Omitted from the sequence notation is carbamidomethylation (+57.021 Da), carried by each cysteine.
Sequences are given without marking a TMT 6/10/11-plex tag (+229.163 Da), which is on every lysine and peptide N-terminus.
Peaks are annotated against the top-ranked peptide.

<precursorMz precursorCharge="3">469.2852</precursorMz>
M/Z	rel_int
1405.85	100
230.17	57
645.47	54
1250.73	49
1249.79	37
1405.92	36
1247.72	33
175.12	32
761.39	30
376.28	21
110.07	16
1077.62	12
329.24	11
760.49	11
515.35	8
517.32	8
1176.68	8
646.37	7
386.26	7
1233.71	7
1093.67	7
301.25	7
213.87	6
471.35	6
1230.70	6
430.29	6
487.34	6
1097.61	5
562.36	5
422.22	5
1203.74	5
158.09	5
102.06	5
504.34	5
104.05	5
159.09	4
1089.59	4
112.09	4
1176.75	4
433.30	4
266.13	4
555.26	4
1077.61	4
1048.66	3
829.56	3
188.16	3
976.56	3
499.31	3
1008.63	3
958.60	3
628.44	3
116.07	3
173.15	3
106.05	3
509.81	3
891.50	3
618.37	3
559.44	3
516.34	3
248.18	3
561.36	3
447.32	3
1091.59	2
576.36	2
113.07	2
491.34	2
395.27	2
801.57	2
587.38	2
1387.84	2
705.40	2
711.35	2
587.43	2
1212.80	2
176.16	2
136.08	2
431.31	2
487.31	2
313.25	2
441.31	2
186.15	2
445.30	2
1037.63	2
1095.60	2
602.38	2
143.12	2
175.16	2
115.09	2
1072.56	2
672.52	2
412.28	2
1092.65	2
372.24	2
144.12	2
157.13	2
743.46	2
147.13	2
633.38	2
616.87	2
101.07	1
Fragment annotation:
175.12  y1+
645.47  y3+
760.49  y4+
976.56  y6+
1077.61  y7+
329.24  b1+
430.29  b2+
517.32  b3+
646.37  b4+
761.39  b5+
158.09  y1-NH3+
515.35  y2-NH3+
628.44  y3-NH3+
743.46  y4-NH3+
372.24  y4-NH3++
412.28  b2-H2O+
499.31  b3-H2O+
301.25  a1+
618.37  a4+
1405.85  prec+
102.06  imm E
112.09  imm R-NH3
230.17  intact tag
Proposed peptide: VTSEDLKR [very strong, 99%]
Modified residues: only the fixed ones | Molecular formula: C55[13C]8H110N14[15N]2O19 | Intensity explained: 46% | Backbone bonds with an ion: 6 of 7 | Measured neutral mass: 1404.834 Da | Order not shown by the fragments: L6-K7

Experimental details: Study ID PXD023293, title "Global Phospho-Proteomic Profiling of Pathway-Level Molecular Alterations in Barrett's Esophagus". The sample was taken from Homo sapiens. Conditions of this sample: material: esophageal biopsy; multiplexed: Barrett's esophagus, paired adjacent normal and non-Barrett's control biopsies. The protease here was trypsin. Instrument used: Q Exactive HF-X. Peaks come from MaxQuant's processed lists, in which most multiply charged fragments are given as 1+.